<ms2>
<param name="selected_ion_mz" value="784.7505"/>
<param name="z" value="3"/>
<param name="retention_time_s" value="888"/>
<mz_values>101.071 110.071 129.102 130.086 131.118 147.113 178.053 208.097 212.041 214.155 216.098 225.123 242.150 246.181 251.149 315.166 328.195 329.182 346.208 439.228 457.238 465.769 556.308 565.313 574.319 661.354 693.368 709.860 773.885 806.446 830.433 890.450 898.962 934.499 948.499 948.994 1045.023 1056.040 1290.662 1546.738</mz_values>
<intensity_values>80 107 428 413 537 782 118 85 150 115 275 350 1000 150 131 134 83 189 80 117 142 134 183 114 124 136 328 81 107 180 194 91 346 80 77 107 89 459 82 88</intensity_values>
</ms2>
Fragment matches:
imm(Q): 101.071
imm(H): 110.071
y1-H2O: 129.102
y1-NH3: 130.086
y1: 147.113
a2: 214.155
int(QS): 216.098
b2-NH3: 225.123
b2: 242.150
y2: 246.181
int(HL): 251.149
int(SQV): 315.166
b3: 329.182
b4-H2O: 439.228
b4: 457.238
y9++: 465.769
b5: 556.308
y6: 574.319
y7: 661.354
b6: 693.368
y14++: 709.860
y15++: 773.885
b7: 806.446
y16++: 830.433
y17-NH3++: 890.450
y17++: 898.962
b8: 934.499
y18++: 948.499
y18++ iso1: 948.994
b20-H2O++: 1045.023
y20++: 1056.040
y13: 1290.662
Sequence: IQSQVHLQQSGSELRSPGSSVK
Probability correct: 0.99
Modifications: none | Chemical formula: C98H166N32O35 | Calculated mass: 2351.2193 Da | Precursor error: +4.4 ppm | Share of listed intensity explained: 85% | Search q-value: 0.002 | From protein: Immunoglobulin heavy variable V15-2 (Ighv15-2, A0A0A6YX72) | Peptide ends: one end was not made by the enzyme | Order not fixed by the main ion series: I1-Q2, S10-E13, L14-R15, P17-S20

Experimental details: Species sampled: Mus musculus. Sample details: strain: C57BL/6; material: testis lysate; treatment: anti-TSSK2 immunoprecipitation; extract: co-immunoprecipitation on Protein G beads. The protease used was trypsin. Fragmentation was carried out by HCD, with Q Exactive HF as the instrument.